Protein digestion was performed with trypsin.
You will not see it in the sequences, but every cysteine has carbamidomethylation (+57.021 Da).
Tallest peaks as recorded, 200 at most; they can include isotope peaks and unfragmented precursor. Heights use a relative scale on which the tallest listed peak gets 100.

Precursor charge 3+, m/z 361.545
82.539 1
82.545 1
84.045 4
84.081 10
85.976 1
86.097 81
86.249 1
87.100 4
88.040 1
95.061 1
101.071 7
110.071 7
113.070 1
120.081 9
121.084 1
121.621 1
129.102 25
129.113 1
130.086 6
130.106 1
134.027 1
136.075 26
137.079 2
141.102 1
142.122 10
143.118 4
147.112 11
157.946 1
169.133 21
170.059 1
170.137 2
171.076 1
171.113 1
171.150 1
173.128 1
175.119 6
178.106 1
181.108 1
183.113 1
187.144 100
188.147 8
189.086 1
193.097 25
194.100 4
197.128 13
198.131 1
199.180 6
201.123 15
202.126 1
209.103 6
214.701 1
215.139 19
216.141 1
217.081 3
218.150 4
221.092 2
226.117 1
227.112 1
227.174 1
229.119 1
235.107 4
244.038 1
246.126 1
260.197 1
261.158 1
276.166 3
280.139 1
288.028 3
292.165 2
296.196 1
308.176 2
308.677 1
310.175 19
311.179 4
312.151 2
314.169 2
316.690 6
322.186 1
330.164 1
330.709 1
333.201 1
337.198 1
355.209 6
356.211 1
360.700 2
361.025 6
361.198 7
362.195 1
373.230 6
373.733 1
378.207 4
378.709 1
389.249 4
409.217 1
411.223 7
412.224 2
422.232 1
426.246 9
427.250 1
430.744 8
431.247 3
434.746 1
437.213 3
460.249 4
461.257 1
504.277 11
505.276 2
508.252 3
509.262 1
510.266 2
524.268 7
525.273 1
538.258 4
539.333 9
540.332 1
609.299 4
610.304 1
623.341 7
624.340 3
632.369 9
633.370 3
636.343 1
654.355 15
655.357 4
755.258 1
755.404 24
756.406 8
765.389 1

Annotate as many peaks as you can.
* 147.112 = y1
* 218.150 = y2
* 355.209 = y3
* 178.106 = y3²⁺
* 426.246 = y4
* 539.333 = y5
* 654.355 = y6
* 755.404 = y7
* 378.207 = y7²⁺
* 434.746 = y8²⁺
* 215.139 = b2
* 129.102 = y1-H2O
* 130.086 = y1-NH3
* 201.123 = y2-NH3
* 337.198 = y3-H2O
* 409.217 = y4-NH3
* 636.343 = y6-H2O
* 197.128 = b2-H2O
* 187.144 = a2
* 181.108 = internal-AH-CO
* 189.086 = internal-TD-CO
* 199.180 = internal-II-CO
* 209.103 = internal-AH
* 217.081 = internal-TD
* 227.174 = internal-II
* 229.119 = internal-DI
* 280.139 = internal-AHA
* 322.186 = internal-IAH
* 330.164 = internal-ITD
* 437.213 = internal-DIAH
* 84.081 = imm K-NH3
* 86.097 = imm L/I
* 88.040 = imm D
* 110.071 = imm H
* 87.100 = imm L/I isotope
* 130.106 = y1-H2O isotope
* 188.147 = a2 isotope
* 198.131 = b2-H2O isotope
* 202.126 = y2-NH3 isotope
* 216.141 = b2 isotope
* 356.211 = y3 isotope
* 378.709 = y7²⁺ isotope
* 427.250 = y4 isotope
* 540.332 = y5 isotope
* 655.357 = y6 isotope
* 756.406 = y7 isotope

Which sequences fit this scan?
TIITDIAHAK
Probability correct: 0.99

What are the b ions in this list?
b2.

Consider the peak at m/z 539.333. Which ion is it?
The signal at m/z 539.333 is annotated y5: the last 5 residues (IAHAK), charge 1+.

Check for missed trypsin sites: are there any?
Zero.